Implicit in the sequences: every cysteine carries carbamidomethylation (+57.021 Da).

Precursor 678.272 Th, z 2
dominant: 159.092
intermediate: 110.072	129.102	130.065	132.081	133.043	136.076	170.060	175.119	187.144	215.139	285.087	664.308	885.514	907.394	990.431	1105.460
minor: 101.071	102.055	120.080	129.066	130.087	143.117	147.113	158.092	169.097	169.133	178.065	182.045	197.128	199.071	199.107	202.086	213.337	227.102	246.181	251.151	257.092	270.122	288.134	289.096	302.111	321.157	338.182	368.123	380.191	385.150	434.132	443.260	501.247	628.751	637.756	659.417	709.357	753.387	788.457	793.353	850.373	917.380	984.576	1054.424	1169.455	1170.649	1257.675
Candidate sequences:
  WDM[Oxidation]GGEYYYR (confidence 0.99)
Mods: oxidation on M3; Theoretical neutral mass: 1354.5288 Da; Cleavages seen: 9 of 9
Peak identities:
m/z 175.119: y1+
m/z 338.182: y2+
m/z 501.247: y3+
m/z 664.308: y4+
m/z 793.353: y5+
m/z 850.373: y6+
m/z 907.394: y7+
m/z 1054.424: y8+
m/z 1169.455: y9+
m/z 302.111: b2+
m/z 158.092: y1-NH3+
m/z 321.157: y2-NH3+
m/z 990.431: y8-CH4SO+
m/z 1105.460: y9-CH4SO+
m/z 385.150: b3-CH4SO+
m/z 102.055: imm. E
m/z 136.076: imm. Y
m/z 159.092: imm. W

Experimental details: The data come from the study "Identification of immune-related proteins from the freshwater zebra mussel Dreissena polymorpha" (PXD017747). Sample: Dreissena polymorpha. The protease used was trypsin. Acquisition was done on Q Exactive HF.